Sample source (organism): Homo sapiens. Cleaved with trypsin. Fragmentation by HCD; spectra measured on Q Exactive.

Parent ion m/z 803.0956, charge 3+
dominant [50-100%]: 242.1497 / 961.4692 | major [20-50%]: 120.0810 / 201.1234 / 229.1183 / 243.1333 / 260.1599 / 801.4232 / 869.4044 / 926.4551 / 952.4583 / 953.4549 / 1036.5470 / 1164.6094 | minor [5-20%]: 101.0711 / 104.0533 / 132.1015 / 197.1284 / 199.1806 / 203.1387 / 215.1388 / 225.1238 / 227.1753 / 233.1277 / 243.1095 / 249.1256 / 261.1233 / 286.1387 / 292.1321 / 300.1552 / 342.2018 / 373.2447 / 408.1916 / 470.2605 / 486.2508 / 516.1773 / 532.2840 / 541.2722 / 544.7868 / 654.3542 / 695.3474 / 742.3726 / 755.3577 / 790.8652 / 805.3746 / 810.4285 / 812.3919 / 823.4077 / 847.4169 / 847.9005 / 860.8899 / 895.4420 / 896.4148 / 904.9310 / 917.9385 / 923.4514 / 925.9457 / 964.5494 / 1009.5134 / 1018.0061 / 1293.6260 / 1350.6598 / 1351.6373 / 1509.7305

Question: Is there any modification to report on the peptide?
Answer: Modifications to report: none.

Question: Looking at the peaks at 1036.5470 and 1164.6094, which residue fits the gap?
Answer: The observed gap, 128.0624, agrees with the residue mass of glutamine (Q), 128.0586.

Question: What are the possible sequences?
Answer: {"DIIPHPSYLQEGSQGDIALLQL": "90%"}

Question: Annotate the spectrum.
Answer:
- 242.1497: y2-H2O
- 961.4692: b18++
- 260.1599: y2
- 243.1333: y2-NH3
- 229.1183: b2
- 201.1234: a2
- 1164.6094: b10
- 952.4583: b18-H2O++
- 869.4044: b16++
- 1036.5470: b9
- 926.4551: b17++ iso1
- 925.9457: b17++
- 101.0711: imm Q
- 1009.5134: b19-NH3++
- 132.1015: y1
- 923.4514: b8
- 373.2447: y3
- 1293.6260: b11
- 860.8899: b16-NH3++
- 199.1806: internal II-CO
- 342.2018: b3
- 695.3474: internal PHPSYL
- 1018.0061: b19++
- 227.1753: internal II
- 1350.6598: b12
- 286.1387: internal GDI
- 300.1552: internal DIA

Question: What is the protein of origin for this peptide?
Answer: Prostasin (PRSS8, Q16651), residues 119 to 140.

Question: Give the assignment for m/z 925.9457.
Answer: At m/z 925.9457: b17++, corresponding to the first 17 residues (DIIPHPSYLQEGSQGDI), charge 2+.

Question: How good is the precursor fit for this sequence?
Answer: Since the calculated m/z is 803.0883, the error works out to +9.1 ppm.

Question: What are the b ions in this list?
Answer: b2, b3, b8, b9, b10, b11, b12, b16, b17, b18 and b19.